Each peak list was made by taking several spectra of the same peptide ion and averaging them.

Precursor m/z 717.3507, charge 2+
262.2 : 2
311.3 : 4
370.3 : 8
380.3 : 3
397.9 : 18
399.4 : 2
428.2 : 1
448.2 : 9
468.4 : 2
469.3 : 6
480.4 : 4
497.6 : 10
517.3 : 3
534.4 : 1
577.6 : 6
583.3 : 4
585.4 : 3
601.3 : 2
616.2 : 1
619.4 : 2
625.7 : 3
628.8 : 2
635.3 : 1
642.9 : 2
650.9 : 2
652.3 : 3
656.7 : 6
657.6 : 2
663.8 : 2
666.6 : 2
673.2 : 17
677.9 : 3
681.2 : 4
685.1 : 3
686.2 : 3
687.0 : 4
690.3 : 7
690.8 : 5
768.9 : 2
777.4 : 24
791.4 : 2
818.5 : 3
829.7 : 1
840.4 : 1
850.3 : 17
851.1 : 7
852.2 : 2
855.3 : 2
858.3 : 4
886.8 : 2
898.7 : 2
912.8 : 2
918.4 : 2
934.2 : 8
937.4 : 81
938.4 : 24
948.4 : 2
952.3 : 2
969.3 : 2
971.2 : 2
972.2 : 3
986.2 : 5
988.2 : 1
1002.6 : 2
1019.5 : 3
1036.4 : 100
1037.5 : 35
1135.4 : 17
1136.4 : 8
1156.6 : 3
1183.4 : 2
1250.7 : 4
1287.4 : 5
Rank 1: SPNVVC[Carbamidomethyl]SLESVDK
Assignment confidence: 99%
Mods: carbamidomethylation on C6
Monoisotopic mass: 1432.6868 Da
Share of listed intensity explained: 66%
Taxon: Escherichia coli
Residues whose order the peaks leave open: S1-N3, L8-E9, S10-V11
Fragment matches: y2 = 262.2; a4 = 370.3; b4 = 397.9; y4 = 448.2; y6-NH3 = 673.2; y6 = 690.3; y7 = 777.4; y8 = 937.4; y8 iso1 = 938.4; y9-NH3 = 1019.5; y9 = 1036.4; y9 iso1 = 1037.5; y10 = 1135.4; y10 iso1 = 1136.4; b12 = 1287.4

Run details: The sample was sourced from Escherichia coli. These are CID spectra. Fragments were measured at unit resolution, so match them within 0.5 m/z.